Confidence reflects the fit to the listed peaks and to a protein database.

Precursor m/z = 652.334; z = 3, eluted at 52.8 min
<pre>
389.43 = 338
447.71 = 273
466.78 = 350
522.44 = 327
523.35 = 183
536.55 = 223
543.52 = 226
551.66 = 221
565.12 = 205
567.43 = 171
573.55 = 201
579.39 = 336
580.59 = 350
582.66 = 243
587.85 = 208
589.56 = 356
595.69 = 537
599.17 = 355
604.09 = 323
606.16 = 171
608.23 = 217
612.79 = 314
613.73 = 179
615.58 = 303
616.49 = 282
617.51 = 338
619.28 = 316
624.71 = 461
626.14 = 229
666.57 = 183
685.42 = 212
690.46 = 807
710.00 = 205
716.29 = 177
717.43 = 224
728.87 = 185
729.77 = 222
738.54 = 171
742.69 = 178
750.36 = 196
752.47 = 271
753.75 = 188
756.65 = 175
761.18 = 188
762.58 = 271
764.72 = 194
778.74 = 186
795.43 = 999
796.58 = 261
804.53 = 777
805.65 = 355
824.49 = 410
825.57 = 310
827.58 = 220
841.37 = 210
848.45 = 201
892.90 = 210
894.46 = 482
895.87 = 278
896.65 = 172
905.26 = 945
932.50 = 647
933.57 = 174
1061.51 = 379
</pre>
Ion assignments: 522.44: y4, 690.46: y6 +PA, 804.53: y7 +N, 932.50: y8 +Q, 466.78: y8²⁺, 1061.51: y9 +E, 579.39: b6, 795.43: b8 +SE, 894.46: b9 +V, 447.71: b9²⁺, 717.43: b14²⁺, 848.45: b16²⁺ +S(fo)F, 905.26: b17²⁺ +L, 567.43: b11-H2O²⁺, 796.58: b8 isotope, 805.65: y7 isotope, 933.57: y8 isotope
What it could be:
- HVSIAASEVEQNPAS(fo)FLK - 85%
- other - 15%
PTMs: formylation on S15; Calculated monoisotopic mass: 1953.9796 Da; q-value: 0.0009; Protein: Metabotropic glycine receptor (Gpr158, Q8C419); Protein positions: 1022-1039; Order not fixed by the main ion series: H1-A6, S7-E8, P13-A14, S15-F16

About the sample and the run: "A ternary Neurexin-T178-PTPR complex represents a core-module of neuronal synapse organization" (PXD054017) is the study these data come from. The study covers Mus musculus and Rattus norvegicus. Enzyme used for proteolysis: trypsin. Low-resolution MS/MS; allow 0.5 m/z on fragment masses.